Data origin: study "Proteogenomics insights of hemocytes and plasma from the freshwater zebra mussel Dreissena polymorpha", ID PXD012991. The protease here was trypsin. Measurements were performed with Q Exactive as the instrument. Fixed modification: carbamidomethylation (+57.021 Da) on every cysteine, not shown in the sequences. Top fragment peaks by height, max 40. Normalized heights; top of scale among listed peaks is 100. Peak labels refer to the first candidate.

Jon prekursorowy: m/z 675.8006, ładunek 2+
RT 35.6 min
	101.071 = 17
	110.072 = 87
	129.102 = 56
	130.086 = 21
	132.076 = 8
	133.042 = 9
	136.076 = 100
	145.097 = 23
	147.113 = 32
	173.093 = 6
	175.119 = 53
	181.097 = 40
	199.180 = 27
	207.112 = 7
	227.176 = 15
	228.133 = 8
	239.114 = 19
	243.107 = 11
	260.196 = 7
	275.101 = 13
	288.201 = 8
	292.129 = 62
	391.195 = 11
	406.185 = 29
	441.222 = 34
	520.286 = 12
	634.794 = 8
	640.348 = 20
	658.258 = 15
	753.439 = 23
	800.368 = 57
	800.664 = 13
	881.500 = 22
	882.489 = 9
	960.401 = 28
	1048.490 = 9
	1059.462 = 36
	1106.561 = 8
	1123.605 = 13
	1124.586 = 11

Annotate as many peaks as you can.
175.12: y1, 441.22: y3, 800.37: y6, 960.40: y7, 1059.46: y8, 292.13: b2, 391.20: b3, 275.10: b2-NH3, 228.13: int QV, 101.07: imm. Q, 110.07: imm. H, 133.04: imm. C(cam), 136.08: imm. Y

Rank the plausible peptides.
YQVCPFDHER
Reliability: 99%
Alternative assignments: none found

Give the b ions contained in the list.
b2 and b3.

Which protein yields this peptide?
Multifunctional fusion protein (DPMN_190685, A0A9D3Y1P5), residues 83 to 92; the same sequence is also encoded elsewhere (other genes: 1).

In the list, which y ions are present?
y1, y3, y6, y7 and y8.